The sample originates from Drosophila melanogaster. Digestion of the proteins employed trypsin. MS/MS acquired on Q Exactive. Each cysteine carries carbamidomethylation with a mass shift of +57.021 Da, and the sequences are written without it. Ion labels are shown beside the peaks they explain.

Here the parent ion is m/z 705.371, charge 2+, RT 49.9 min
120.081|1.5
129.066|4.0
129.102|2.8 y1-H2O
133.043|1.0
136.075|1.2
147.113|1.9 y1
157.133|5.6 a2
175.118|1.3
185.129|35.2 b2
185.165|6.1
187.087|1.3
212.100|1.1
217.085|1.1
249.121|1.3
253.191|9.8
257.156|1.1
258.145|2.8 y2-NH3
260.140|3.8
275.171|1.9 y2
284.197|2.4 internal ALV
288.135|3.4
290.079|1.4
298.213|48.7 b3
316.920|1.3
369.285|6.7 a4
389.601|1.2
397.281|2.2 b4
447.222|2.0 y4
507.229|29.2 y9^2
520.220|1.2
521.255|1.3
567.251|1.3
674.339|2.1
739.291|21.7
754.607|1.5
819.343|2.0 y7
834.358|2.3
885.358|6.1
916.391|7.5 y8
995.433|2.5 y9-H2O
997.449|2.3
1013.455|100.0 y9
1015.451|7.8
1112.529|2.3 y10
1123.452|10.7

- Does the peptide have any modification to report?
  Negative.

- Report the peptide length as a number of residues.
  13 residues long.

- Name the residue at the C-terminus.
  The residue is lysine (K).

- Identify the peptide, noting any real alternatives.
  * IALVPPNEEGDQK 0.90